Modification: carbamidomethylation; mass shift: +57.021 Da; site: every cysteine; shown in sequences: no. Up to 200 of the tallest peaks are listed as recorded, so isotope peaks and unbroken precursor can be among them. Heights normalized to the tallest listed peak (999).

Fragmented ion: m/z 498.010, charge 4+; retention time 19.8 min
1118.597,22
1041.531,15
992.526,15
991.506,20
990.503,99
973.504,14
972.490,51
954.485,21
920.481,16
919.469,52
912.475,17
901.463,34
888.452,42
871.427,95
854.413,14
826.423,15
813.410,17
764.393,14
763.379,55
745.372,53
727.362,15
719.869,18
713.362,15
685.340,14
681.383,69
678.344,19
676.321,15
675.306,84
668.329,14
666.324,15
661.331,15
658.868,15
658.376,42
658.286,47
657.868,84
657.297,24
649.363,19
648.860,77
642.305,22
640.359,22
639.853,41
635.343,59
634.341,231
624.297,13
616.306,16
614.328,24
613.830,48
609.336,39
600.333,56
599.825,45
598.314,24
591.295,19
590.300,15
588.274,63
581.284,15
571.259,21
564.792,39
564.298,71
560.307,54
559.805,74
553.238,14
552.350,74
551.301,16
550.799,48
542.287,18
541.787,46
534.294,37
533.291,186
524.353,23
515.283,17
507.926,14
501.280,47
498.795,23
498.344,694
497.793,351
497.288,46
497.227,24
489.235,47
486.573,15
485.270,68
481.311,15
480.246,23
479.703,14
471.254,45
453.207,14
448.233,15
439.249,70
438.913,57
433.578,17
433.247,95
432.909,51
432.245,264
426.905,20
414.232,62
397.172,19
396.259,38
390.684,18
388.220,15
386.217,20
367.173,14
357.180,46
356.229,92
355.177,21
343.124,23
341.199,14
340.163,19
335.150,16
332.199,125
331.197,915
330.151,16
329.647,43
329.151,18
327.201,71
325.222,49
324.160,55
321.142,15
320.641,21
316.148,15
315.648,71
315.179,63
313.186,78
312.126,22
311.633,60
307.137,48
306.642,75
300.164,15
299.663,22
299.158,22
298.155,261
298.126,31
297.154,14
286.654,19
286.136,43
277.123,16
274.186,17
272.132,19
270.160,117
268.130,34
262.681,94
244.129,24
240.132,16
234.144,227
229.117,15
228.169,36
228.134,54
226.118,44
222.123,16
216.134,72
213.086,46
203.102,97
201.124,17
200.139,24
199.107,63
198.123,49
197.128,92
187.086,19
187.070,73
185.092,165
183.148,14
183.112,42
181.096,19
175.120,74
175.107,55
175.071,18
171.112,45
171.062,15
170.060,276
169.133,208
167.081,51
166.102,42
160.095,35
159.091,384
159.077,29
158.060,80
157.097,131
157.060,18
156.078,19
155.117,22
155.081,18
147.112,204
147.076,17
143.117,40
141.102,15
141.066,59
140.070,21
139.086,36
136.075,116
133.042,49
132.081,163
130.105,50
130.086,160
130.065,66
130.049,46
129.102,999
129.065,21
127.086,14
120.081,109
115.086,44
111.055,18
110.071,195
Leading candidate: WKADSSPVKAGVETTTPSK (prob. 0.90)
PTMs: none
Elemental formula: C87H141N23O30
Calculated mass: 1988.0215 Da
Matched intensity: 60%
Bond coverage: 16 of 18
Stretches of unproven order: W1-K2, D4-S5
Interpreted peaks: 147.112 [y1], 234.144 [y2], 331.197 [y3], 166.102 [y3 2+], 432.245 [y4], 533.291 [y5], 634.341 [y6], 763.379 [y7], 919.469 [y9], 990.503 [y10], 1118.597 [y11], 559.805 [y11 2+], 609.336 [y12 2+], 657.868 [y13 2+], 438.913 [y13 3+], 315.179 [b2], 386.217 [b3], 588.274 [b5], 675.306 [b6], 871.427 [b8], 564.298 [b11 2+], 613.830 [b12 2+], 678.344 [b13 2+], 129.102 [y1-H2O], 130.086 [y1-NH3], 216.134 [y2-H2O], 313.186 [y3-H2O], 157.097 [y3-H2O 2+], 414.232 [y4-H2O], 515.283 [y5-H2O], 745.372 [y7-H2O], 901.463 [y9-H2O], 972.490 [y10-H2O], 550.799 [y11-H2O 2+], 600.333 [y12-H2O 2+], 648.860 [y13-H2O 2+], 298.155 [b2-NH3], 657.297 [b6-H2O], 658.286 [b6-NH3], 329.151 [b6-H2O 2+], 329.647 [b6-NH3 2+], 854.413 [b8-NH3], 719.869 [b14-H2O 2+], 129.065 [int. AG], 147.076 [int. SS-CO], 157.060 [int. SS-H2O], 159.077 [int. AD-CO], 167.081 [int. SP-H2O], 169.133 [int. PV-CO], 171.112 [int. TP-CO], 175.071 [int. SS], 175.107 [int. TT-CO], 181.096 [int. TP-H2O], 185.092 [int. SP], 187.070 [int. AD], 197.128 [int. PV], 199.107 [int. TP], 200.139 [int. KA], 201.124 [int. VE-CO], 203.102 [int. TT], 228.134 [int. AGV], 228.169 [int. VK], 229.117 [int. VE], 268.130 [int. GVE-H2O], 286.136 [int. GVE], 325.222 [int. PVK], 356.229 [int. VKAG], 396.259 [int. PVKA], 552.350 [int. PVKAGV], 159.091 [immonium W], 160.095 [immonium W isotope], 299.158 [b2-NH3 isotope], 330.151 [b6-NH3 2+ isotope], 332.199 [y3 isotope], 433.247 [y4 isotope], 439.249 [y13 3+ isotope], 534.294 [y5 isotope], 551.301 [y11-H2O 2+ isotope], 560.307 [y11 2+ isotope], 614.328 [b12 2+ isotope], 635.343 [y6 isotope], 649.363 [y13-H2O 2+ isotope], 991.506 [y10 isotope]

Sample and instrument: Taxon: Homo sapiens. Recorded for this sample: material: urine; clinical group: healthy; extract: protein fraction (ultrafiltration retentate, digested); fraction: fraction 7-9; method: LC-MS/MS, Q Exactive. The data were collected using HCD fragmentation.